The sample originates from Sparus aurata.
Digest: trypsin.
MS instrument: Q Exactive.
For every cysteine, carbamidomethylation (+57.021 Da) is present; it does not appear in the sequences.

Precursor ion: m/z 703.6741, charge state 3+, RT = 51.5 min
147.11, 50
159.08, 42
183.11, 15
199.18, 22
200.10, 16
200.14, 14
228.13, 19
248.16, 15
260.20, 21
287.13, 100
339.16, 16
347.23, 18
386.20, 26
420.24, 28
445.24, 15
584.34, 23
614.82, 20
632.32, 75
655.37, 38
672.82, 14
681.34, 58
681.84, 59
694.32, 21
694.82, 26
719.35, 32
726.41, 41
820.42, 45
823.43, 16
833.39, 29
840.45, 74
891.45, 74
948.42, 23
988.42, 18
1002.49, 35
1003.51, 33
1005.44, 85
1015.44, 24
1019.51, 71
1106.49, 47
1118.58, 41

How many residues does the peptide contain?
Number of residues: 21.

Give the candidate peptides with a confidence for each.
- KVDLGAAANYTGDNSPDTATK 0.99

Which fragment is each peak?
147.11 = y1; 159.08 = int(TG); 200.10 = int(GAA); 248.16 = y2; 420.24 = y4; 584.34 = b6; 632.32 = y6; 655.37 = b7; 719.35 = y7; 726.41 = b8; 823.43 = b9-NH3; 833.39 = y8; 840.45 = b9; 948.42 = y9; 988.42 = y10-NH3; 1003.51 = b10; 1005.44 = y10; 1106.49 = y11

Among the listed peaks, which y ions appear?
y1, y2, y4, y6, y7, y8, y9, y10 and y11.

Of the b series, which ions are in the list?
b6, b7, b8, b9 and b10.